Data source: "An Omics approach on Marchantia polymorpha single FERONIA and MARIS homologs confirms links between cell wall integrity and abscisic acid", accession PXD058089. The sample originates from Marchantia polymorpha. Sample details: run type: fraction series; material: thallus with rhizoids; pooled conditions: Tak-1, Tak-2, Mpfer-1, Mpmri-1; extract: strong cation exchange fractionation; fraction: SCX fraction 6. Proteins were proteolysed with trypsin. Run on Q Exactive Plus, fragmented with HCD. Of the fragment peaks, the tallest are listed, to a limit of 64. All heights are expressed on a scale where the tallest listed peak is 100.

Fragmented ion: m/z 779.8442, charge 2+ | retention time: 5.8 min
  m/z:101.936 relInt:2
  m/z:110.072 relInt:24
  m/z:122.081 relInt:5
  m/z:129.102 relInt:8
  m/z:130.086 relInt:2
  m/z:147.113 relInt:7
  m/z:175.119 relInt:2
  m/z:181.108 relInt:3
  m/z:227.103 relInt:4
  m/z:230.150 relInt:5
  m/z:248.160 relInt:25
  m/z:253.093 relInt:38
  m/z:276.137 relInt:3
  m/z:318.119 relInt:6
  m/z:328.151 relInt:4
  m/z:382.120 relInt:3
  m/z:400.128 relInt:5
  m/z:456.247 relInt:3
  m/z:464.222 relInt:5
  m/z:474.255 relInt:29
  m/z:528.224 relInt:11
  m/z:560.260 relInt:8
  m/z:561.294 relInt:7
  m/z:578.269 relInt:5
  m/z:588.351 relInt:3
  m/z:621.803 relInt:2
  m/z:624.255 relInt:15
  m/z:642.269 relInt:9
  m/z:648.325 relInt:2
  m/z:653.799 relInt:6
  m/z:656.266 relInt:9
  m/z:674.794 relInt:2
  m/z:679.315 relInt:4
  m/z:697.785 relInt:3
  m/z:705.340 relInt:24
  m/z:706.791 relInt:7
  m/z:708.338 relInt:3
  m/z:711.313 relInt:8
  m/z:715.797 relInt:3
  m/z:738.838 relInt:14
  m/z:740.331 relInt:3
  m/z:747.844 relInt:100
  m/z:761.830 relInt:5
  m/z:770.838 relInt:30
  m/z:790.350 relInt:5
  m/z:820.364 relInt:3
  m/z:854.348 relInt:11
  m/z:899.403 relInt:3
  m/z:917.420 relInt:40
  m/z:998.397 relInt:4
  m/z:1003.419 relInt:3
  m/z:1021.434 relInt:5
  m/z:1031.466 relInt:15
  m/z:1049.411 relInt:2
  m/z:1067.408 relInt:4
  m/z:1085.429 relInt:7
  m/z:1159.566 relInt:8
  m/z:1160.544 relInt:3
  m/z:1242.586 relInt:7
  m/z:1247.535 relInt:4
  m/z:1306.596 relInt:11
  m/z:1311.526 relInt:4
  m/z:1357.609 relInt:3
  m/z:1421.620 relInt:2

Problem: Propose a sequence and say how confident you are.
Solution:
1. HDM(+15.99)KNPDGSSPETK: 99%

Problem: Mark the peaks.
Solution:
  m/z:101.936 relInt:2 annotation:none
  m/z:110.072 relInt:24 annotation:immonium H
  m/z:122.081 relInt:5 annotation:none
  m/z:129.102 relInt:8 annotation:y1-18
  m/z:130.086 relInt:2 annotation:y1-17
  m/z:147.113 relInt:7 annotation:y1
  m/z:175.119 relInt:2 annotation:none
  m/z:181.108 relInt:3 annotation:none
  m/z:227.103 relInt:4 annotation:internal PE
  m/z:230.150 relInt:5 annotation:y2-18
  m/z:248.160 relInt:25 annotation:y2
  m/z:253.093 relInt:38 annotation:b2
  m/z:276.137 relInt:3 annotation:internal M(+15.99)K
  m/z:318.119 relInt:6 annotation:none
  m/z:328.151 relInt:4 annotation:internal PET
  m/z:382.120 relInt:3 annotation:b3-18
  m/z:400.128 relInt:5 annotation:b3
  m/z:456.247 relInt:3 annotation:y4-18
  m/z:464.222 relInt:5 annotation:b4-64
  m/z:474.255 relInt:29 annotation:y4
  m/z:528.224 relInt:11 annotation:b4
  m/z:560.260 relInt:8 annotation:none
  m/z:561.294 relInt:7 annotation:none
  m/z:578.269 relInt:5 annotation:b5-64
  m/z:588.351 relInt:3 annotation:none
  m/z:621.803 relInt:2 annotation:y12-64^2+
  m/z:624.255 relInt:15 annotation:b5-18
  m/z:642.269 relInt:9 annotation:b5
  m/z:648.325 relInt:2 annotation:y6
  m/z:653.799 relInt:6 annotation:y12^2+
  m/z:656.266 relInt:9 annotation:b12^2+
  m/z:674.794 relInt:2 annotation:none
  m/z:679.315 relInt:4 annotation:y13-64^2+
  m/z:697.785 relInt:3 annotation:b13-18^2+
  m/z:705.340 relInt:24 annotation:y7
  m/z:706.791 relInt:7 annotation:b13^2+
  m/z:708.338 relInt:3 annotation:none
  m/z:711.313 relInt:8 annotation:y13^2+
  m/z:715.797 relInt:3 annotation:none
  m/z:738.838 relInt:14 annotation:none
  m/z:740.331 relInt:3 annotation:none
  m/z:747.844 relInt:100 annotation:precursor-64^2+
  m/z:761.830 relInt:5 annotation:none
  m/z:770.838 relInt:30 annotation:precursor-18^2+
  m/z:790.350 relInt:5 annotation:b7-64
  m/z:820.364 relInt:3 annotation:y8
  m/z:854.348 relInt:11 annotation:b7
  m/z:899.403 relInt:3 annotation:y9-18
  m/z:917.420 relInt:40 annotation:y9
  m/z:998.397 relInt:4 annotation:b9
  m/z:1003.419 relInt:3 annotation:none
  m/z:1021.434 relInt:5 annotation:b10-64
  m/z:1031.466 relInt:15 annotation:y10
  m/z:1049.411 relInt:2 annotation:none
  m/z:1067.408 relInt:4 annotation:none
  m/z:1085.429 relInt:7 annotation:b10
  m/z:1159.566 relInt:8 annotation:y11
  m/z:1160.544 relInt:3 annotation:none
  m/z:1242.586 relInt:7 annotation:none
  m/z:1247.535 relInt:4 annotation:b12-64
  m/z:1306.596 relInt:11 annotation:y12
  m/z:1311.526 relInt:4 annotation:b12
  m/z:1357.609 relInt:3 annotation:none
  m/z:1421.620 relInt:2 annotation:y13

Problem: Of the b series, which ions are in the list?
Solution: b2, b3, b4, b5, b7, b9, b10, b12 and b13.

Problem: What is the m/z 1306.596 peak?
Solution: m/z 1306.596 represents y12, namely the last 12 residues (MKNPDGSSPETK), charge 1+.